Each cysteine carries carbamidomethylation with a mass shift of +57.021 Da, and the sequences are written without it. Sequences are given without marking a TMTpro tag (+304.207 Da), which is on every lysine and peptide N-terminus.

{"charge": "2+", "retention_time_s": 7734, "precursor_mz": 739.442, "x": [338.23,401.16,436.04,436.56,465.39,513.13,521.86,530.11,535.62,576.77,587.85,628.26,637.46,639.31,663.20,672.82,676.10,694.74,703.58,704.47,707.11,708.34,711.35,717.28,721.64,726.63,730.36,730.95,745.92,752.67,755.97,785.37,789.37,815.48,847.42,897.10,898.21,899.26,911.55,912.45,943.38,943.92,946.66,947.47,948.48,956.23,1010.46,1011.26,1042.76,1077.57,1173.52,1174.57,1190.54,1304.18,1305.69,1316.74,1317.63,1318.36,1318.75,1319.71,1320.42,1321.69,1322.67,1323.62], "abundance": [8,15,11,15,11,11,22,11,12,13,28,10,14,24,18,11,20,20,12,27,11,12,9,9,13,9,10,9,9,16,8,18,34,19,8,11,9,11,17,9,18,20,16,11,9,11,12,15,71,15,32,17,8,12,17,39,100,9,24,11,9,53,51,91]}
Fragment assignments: 401.16 (y3); 521.86 (y9++); 663.20 (b3); 717.28 (b4-NH3); 730.36 (parent-H2O++); 815.48 (y7); 847.42 (b5); 943.38 (y8); 1042.76 (y9); 1077.57 (b7); 1190.54 (b8)
Candidate peptides:
- MVQALTELLR, 99%
Molecular formula: C59[13C]7H117N15[15N]2O18S; Calculated monoisotopic mass: 1476.8659 Da; Matched intensity: 17%; Cleavages seen: 6 of 9; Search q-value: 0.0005; Protein match: Histone-lysine N-methyltransferase 2B (Kmt2b, O08550); Location: 188-197; Organism: Mus musculus; Order not fixed by the main ion series: A4-L5, T6-E7, L9-R10

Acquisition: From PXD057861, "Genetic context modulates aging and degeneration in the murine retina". In terms of species, the sample is from Mus musculus. Enzymatic digestion was performed using trypsin. Spectra from Orbitrap Eclipse, fragmentation method CID. Fragments were measured at unit resolution, so match them within 0.5 m/z.